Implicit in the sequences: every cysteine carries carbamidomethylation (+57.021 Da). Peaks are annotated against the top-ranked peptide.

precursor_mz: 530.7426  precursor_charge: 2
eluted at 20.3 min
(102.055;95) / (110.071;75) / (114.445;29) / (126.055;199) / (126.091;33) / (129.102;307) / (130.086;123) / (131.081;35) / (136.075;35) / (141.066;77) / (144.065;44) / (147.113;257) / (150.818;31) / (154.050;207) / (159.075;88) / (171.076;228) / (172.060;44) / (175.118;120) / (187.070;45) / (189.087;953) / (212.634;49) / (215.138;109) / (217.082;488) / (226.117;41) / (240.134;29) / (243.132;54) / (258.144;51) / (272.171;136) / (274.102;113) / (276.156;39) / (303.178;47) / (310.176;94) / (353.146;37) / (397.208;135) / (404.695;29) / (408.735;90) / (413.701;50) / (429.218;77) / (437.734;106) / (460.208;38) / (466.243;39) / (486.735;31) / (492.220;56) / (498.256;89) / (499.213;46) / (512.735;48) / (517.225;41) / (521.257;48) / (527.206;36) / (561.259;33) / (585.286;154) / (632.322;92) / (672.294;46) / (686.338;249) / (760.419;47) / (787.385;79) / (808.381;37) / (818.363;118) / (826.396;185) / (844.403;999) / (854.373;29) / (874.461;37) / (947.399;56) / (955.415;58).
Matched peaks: 102.055: imm(E), 129.102: y1-18, 130.086: y1-17, 131.081: int GT-28, 136.075: imm(Y), 141.066: int GT-18, 147.113: y1, 159.075: int GT, 187.070: int EG, 189.087: a2, 217.082: b2, 274.102: b3, 310.176: y2, 397.208: y3, 413.701: y8-18(2+), 498.256: y4, 585.286: y5, 686.338: y6, 787.385: y7, 826.396: y8-18, 844.403: y8
Candidates, best first:
1. SEGTTSTSYK (prob. 99%)
Mods: none; Error: -1.3 ppm; Backbone bonds with an ion: 8 of 9; Species: Mus musculus; Observed mass: 1059.471 Da

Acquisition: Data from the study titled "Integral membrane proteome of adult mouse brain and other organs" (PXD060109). Sample source (organism): Mus musculus. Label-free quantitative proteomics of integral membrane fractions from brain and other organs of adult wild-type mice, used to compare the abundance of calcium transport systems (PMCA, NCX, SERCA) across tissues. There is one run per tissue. Sample conditions: genotype: wild type; material: forebrain; extract: integral membrane fraction (carbonate-extracted); time: adult. Digestion: trypsin.